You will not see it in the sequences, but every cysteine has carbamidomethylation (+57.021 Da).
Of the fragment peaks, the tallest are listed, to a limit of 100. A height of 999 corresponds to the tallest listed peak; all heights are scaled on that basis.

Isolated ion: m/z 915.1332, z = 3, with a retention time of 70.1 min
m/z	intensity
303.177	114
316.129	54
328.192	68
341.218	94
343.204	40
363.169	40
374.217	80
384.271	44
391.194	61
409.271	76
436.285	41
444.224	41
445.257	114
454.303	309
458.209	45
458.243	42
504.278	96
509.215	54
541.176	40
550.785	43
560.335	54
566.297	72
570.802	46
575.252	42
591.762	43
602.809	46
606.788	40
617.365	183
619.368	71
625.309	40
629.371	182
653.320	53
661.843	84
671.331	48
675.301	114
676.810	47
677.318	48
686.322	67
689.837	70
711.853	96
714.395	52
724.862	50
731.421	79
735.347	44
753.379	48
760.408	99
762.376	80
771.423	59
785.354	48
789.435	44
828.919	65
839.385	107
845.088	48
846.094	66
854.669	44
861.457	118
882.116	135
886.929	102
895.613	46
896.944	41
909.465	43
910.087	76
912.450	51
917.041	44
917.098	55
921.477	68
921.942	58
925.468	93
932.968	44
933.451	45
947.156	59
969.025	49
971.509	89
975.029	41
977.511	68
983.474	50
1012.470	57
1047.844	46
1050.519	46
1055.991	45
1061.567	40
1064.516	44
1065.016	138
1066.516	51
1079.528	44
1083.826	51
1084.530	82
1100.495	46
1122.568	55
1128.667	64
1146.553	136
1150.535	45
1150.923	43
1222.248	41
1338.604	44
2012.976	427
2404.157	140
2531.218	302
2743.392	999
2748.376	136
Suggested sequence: VLAGLYNPGDGHIDPYSLTMALAAGAR, 99%
Mods: none
Monoisotopic mass: 2742.3799 Da
Error: -0.8 ppm
Observed mass: 2742.378 Da
Fragment matches: 303.177 = y(3), 341.218 = b(4), 374.217 = y(4), 391.194 = internal LYN, 436.285 = b(5)-H2O, 445.257 = y(5), 454.303 = b(5), 617.365 = b(6), 629.371 = y(7), 711.853 = b(14)^2, 714.395 = b(7)-NH3, 731.421 = b(7), 760.408 = y(8), 861.457 = y(9), 882.116 = y(26)^3, 909.465 = prec-NH3^3, 932.968 = b(18)-H2O^2, 933.451 = b(18)-NH3^2, 983.474 = b(10)-NH3, 1061.567 = y(11), 1084.530 = b(21)-H2O^2, 2012.976 = y(20), 2531.218 = y(25), 2743.392 = prec

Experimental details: Sample details: extract: PBS wash with protease inhibitors. Digestion protease: trypsin. Spectra were acquired on timsTOF Pro.